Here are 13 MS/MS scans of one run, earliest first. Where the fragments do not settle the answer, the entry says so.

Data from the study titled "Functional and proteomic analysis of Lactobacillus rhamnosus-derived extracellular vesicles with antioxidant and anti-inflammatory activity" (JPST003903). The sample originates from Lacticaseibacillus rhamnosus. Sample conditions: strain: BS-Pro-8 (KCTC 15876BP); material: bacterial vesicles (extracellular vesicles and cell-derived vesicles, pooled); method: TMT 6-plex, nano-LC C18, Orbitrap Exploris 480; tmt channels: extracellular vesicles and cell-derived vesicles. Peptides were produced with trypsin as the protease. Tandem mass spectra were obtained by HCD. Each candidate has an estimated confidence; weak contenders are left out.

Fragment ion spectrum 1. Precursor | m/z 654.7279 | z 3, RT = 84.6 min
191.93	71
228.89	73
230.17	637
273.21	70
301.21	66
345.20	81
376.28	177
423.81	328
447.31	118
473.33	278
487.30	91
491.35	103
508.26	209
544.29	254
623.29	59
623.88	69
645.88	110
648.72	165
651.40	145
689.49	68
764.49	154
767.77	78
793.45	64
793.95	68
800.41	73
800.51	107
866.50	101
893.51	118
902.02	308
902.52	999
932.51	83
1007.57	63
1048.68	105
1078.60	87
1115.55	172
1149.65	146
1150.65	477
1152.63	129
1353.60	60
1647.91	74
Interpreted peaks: y1 +K[+229.1629] (376.28), y3 2+ +LK[+229.1629] (423.81), y5 +SD (1048.68), b1 +[+229.1629]-D (345.20), b5 (800.41), b8 +ISD (1115.55), b10 2+ +LK[+229.1629] (793.45), parent-NH3 3+ (648.72), cleaved tag (230.17), b10 2+ isotope (793.95)
Sequence: [+229.1629]-DNLNNISDLK[+229.1629]K[+229.1629] as its M+1 isotope
Confidence in the match: 99%
Runners-up: n/a
Calculated mass: 1960.1562 Da
Backbone bonds with an ion: 5 of 10

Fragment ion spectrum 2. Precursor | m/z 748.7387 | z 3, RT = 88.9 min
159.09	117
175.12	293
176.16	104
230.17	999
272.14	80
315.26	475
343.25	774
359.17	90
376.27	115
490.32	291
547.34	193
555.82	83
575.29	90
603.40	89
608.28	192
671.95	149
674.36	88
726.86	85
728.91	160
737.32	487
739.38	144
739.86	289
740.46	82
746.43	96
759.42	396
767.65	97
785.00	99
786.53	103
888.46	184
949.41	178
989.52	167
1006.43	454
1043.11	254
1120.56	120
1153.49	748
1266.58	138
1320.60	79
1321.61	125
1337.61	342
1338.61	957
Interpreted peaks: y1 +K[+229.1629] (376.27), y3 +QV (603.40), y4 +H (740.46), y7 2+ +PSW (555.82), b6 (746.43), Imm-W (159.09), cleaved tag (230.17)
Sequence: [+229.1629]-SGATTVWNSPSWHQVK[+229.1629] as its M+1 isotope
Confidence in the match: 65%
Runners-up: n/a

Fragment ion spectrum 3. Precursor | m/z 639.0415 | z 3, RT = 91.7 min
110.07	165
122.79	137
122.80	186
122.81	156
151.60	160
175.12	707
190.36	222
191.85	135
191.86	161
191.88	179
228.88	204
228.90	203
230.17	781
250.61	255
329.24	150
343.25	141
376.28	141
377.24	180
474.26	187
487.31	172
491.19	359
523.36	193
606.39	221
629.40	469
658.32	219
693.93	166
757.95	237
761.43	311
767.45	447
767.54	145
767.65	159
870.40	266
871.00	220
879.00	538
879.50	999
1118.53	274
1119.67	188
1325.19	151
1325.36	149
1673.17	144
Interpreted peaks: y1 +R (175.12), y5 (658.32), y7 +PD (870.40), b1 +[+229.1629]-F (377.24), b5 2+ (523.36), b7 2+ +PD (629.40), b8 2+ +E (693.93), b9 2+ +Q (757.95), b11 2+ +PQ[+0.9840] (871.00), y11-NH3 2+ (761.43), cleaved tag (230.17)
Sequence: [+229.1629]-FIVVK[+229.1629]PDEQPQ[+0.9840]R
Confidence in the match: 85%
Runners-up: [+229.1629]-FIVVK[+229.1629]PDEQ[+0.9840]PQR 10%
The fragments leave the site open.
Calculated mass: 1914.0980 Da
Backbone bonds with an ion: 6 of 11

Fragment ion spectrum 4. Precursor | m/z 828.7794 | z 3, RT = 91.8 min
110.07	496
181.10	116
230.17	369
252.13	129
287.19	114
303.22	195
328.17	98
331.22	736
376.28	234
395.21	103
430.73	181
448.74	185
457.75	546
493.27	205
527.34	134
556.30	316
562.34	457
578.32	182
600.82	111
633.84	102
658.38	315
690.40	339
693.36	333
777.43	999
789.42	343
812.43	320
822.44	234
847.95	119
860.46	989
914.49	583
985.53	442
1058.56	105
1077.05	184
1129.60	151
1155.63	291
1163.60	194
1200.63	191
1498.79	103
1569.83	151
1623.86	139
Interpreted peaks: y1 +K[+229.1629] (376.28), y3 +GE (562.34), y4 +Q (690.40), y5 +S (777.43), y6 +H (914.49), y6 2+ (457.75), y7 +A (985.53), y7 2+ (493.27), y9 +GL (1155.63), y9 2+ (578.32), y14 (1623.86), y14 2+ (812.43), y15 2+ +A (847.95), y19 2+ (1077.05), b1 +[+229.1629]-T (331.22), b3 +PV (527.34), b4 +M (658.38), b5 +M (789.42), b6 +A (860.46), b8 +PT (1058.56), b9 +A (1129.60), b10 +A (1200.63), b13 +QGL (1498.79), b14 +A (1569.83), y6-H2O 2+ (448.74), y10-NH3 2+ (633.84), a1 (303.22), parent-H2O 3+ (822.44), internal PVM (328.17), Imm-H (110.07), cleaved tag (230.17)
Sequence: [+229.1629]-TPVMMAPTAAQGLAHSQGEK[+229.1629] as its M+1 isotope
Confidence in the match: 99%
Runners-up: n/a
Calculated mass: 2482.3078 Da
Backbone bonds with an ion: 15 of 19

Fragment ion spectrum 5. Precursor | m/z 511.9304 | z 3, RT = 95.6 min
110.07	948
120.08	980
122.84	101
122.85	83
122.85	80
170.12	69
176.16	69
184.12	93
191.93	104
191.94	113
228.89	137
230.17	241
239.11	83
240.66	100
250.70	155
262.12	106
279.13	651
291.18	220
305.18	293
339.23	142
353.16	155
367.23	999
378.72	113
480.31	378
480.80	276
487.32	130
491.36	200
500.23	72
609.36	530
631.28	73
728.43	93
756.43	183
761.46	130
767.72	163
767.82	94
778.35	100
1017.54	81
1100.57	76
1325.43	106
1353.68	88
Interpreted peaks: y2 +PY (279.13), y5 +NTH (631.28), y6 +F (778.35), b1 +[+229.1629]-H (367.23), b1 2+ (184.12), b2 +L (480.31), b2 2+ (240.66), b3 +E (609.36), b3 2+ (305.18), b4 +F (756.43), b4 2+ (378.72), b6 +FN (1017.54), b7-H2O (1100.57), a1 (339.23), a4 (728.43), internal TH (239.11), internal FN (262.12), internal NTH (353.16), internal FNTH (500.23), Imm-H (110.07), Imm-F (120.08), cleaved tag (230.17)
Sequence: [+229.1629]-HLEFFNTHPY
Confidence in the match: 99%
Runners-up: n/a
Calculated mass: 1532.7615 Da
Backbone bonds with an ion: 7 of 9

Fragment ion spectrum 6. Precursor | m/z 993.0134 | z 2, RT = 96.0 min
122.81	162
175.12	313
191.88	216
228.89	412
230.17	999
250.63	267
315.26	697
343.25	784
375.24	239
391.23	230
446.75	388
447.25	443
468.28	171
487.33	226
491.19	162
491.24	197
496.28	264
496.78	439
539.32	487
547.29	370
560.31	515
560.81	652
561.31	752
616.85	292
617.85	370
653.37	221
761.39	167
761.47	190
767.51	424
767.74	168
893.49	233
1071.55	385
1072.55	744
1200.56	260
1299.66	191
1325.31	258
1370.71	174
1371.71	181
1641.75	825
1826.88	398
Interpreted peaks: y1 +R (175.12), y10 (1200.56), y14 (1641.75), b1 +[+229.1629]-L (343.25), a1 (315.26), cleaved tag (230.17)
Sequence: [+229.1629]-LPTQDQYEYLQSGGR as its M+1 isotope
Confidence in the match: 55%
Runners-up: n/a

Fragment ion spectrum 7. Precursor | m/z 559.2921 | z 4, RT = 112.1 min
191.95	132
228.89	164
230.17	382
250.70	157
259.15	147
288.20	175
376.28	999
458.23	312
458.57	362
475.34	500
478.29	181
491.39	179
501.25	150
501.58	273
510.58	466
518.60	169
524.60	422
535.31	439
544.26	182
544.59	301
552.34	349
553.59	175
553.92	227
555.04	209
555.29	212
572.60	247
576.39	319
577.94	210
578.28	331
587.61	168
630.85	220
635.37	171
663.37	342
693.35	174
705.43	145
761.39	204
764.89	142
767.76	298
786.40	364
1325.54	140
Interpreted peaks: y1 +K[+229.1629] (376.28), y2 +V (475.34), y3 +T (576.39), y4 +E (705.43), y12 2+ (786.40), b2 +[+229.1629]-FT (478.29), b3 +G (535.31), b4 +Q (663.37), a4 (635.37), parent-NH3 4+ (555.04), cleaved tag (230.17), parent-NH3 4+ isotope (555.29)
Sequence: [+229.1629]-FTGQPGSYVPVEETVK[+229.1629] + a calcium ion in place of two protons (+37.947 Da) (site open)
Confidence in the match: 40%
Runners-up: n/a

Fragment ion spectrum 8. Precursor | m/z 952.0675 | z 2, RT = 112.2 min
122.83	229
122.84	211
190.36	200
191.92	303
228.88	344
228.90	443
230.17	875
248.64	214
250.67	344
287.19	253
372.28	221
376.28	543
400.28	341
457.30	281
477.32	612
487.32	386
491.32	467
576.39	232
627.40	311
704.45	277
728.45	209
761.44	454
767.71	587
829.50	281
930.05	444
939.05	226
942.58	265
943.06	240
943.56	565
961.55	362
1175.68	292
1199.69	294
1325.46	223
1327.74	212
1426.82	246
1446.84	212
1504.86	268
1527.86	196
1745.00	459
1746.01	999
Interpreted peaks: y1 +K[+229.1629] (376.28), y2 +T (477.32), y3 +V (576.39), y4 +Q (704.45), y6 +QE (961.55), y8 +TI (1175.68), y11 +GLT (1446.84), b1 +[+229.1629]-G (287.19), b2 +I (400.28), b3 +G (457.30), b5 +GL (627.40), b6 +T (728.45), b7 +T (829.50), b8 +I (942.58), b10 +QE (1199.69), b11 +Q (1327.74), b12 +V (1426.82), b13 +T (1527.86), a2 (372.28), parent-H2O 2+ (943.06), parent-NH3 2+ (943.56), cleaved tag (230.17)
Sequence: [+229.1629]-GIGGLTTIQEQVTK[+229.1629]
Confidence in the match: 99%
Runners-up: n/a
Calculated mass: 1902.1192 Da
Backbone bonds with an ion: 11 of 13

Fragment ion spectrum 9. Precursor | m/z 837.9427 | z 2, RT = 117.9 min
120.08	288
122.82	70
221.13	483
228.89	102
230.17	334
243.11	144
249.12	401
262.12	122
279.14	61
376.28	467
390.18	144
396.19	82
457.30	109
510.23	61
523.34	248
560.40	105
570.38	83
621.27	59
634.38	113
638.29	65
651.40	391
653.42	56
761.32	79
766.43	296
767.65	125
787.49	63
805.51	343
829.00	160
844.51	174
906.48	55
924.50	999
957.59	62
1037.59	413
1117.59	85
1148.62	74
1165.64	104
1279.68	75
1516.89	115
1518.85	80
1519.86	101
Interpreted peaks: y1 +K[+229.1629] (376.28), y2 +F (523.34), y3 +Q (651.40), y4 +D (766.43), y6 +SA (924.50), y7 +L (1037.59), y8 +Q (1165.64), y9 +N (1279.68), b2 +TF (249.12), b3 +F (396.19), b4 +N (510.23), b5 +Q (638.29), y3-NH3 (634.38), y6-H2O (906.48), y8-NH3 (1148.62), a2 (221.13), internal NQ (243.11), internal FN (262.12), internal FNQ (390.18), Imm-F (120.08), cleaved tag (230.17)
Sequence: TFFNQLSADQFK[+229.1629]
Confidence in the match: 99%
Runners-up: n/a
Calculated mass: 1673.8616 Da
Backbone bonds with an ion: 9 of 11

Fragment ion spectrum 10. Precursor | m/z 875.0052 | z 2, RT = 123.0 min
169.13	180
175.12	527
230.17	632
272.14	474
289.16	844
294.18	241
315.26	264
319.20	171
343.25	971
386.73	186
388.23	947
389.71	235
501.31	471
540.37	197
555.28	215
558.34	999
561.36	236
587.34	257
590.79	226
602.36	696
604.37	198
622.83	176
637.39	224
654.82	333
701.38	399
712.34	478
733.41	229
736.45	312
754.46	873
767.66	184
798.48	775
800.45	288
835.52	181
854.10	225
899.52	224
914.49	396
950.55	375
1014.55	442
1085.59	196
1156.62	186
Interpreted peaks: y4 (561.36), b5 (733.41), cleaved tag (230.17)
Sequence: [+229.1629]-GEFVAIIGGN[+0.9840]GAGK[+229.1629]
Confidence in the match: 10%
Runners-up: [+229.1629]-GEFVAIIGGNGAGK[+229.1629] as its M+1 isotope 10%; [+229.1629]-ILNVEK[+229.1629]ASMER as its M+1 isotope 5%

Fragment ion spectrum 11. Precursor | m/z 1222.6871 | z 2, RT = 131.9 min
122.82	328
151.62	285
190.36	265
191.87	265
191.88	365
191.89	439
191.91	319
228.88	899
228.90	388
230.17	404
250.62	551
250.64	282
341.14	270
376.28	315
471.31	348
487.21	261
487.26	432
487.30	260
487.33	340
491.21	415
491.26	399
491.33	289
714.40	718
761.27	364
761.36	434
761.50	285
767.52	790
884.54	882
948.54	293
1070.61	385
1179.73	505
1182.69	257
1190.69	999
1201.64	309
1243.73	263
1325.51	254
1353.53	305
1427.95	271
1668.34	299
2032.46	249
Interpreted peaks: y1 +K[+229.1629] (376.28), y7 (948.54), y10 +PVV (1243.73), b2 +[+229.1629]-LQ (471.31), b4 +QN[+0.9840] (714.40), b8 (1070.61), b9 +M (1201.64), y7-CH4SO (884.54), y10-CH4SO (1179.73), parent-CH4SO 2+ (1190.69), cleaved tag (230.17)
Sequence: [+229.1629]-LQQN[+0.9840]GTVVMPVVPSVAM[+15.9949]AK[+229.1629]
Confidence in the match: 75%
Runners-up: n/a

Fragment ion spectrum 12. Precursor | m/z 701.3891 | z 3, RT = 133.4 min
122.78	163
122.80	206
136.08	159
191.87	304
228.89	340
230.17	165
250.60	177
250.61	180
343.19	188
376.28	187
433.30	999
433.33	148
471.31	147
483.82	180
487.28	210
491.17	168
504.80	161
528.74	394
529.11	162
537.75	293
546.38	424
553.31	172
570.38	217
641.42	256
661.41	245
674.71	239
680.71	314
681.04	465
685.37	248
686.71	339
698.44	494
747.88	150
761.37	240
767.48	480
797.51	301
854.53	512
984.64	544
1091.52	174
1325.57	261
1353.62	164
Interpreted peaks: y1 +K[+229.1629] (376.28), y2 +G (433.30), y3 +L (546.38), y4 +D[+23.9581] (685.37), y4 2+ (343.19), y7 +NYE (1091.52), b3 +[+229.1629]-LAG (471.31), b4 +V (570.38), b5 +A (641.42), y7-NH3 2+ (537.75), Imm-Y (136.08), cleaved tag (230.17)
Sequence: [+229.1629]-LAGVATVGINYEDLGK[+229.1629] with an aluminium ion in place of three protons (+23.958 Da) (unlocalised)
Confidence in the match: 90%
Runners-up: n/a

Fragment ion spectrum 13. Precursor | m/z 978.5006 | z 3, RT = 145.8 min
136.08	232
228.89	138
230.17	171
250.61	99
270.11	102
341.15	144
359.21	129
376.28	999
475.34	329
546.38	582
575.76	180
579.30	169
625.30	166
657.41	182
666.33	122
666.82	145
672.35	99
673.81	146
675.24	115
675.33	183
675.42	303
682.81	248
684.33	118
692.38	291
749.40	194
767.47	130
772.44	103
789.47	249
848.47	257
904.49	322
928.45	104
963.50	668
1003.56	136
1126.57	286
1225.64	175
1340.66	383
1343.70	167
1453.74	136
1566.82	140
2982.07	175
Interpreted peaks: y1 +K[+229.1629] (376.28), y2 +V (475.34), y3 +A (546.38), y4 +E (675.42), y5 +N (789.47), y6 +D[+23.9581] (928.45), y11 2+ (684.33), b1 +[+229.1629]-E (359.21), b3 +YG (579.30), b4 +I (692.38), b5 +G (749.40), b6 +V (848.47), b7 +D (963.50), b8 +Y (1126.57), b9 +V (1225.64), b10 +D (1340.66), b11 +L (1453.74), b12 +L (1566.82), y4-H2O (657.41), y5-NH3 (772.44), y11-H2O 2+ (675.33), internal PDG (270.11), internal PDGA (341.15), Imm-Y (136.08), cleaved tag (230.17)
Sequence: [+229.1629]-EYGIGVDYVDLLPDGAVDNEAVK[+229.1629] with an aluminium ion in place of three protons (+23.958 Da); the site is not settled
Confidence in the match: 90%
Runners-up: n/a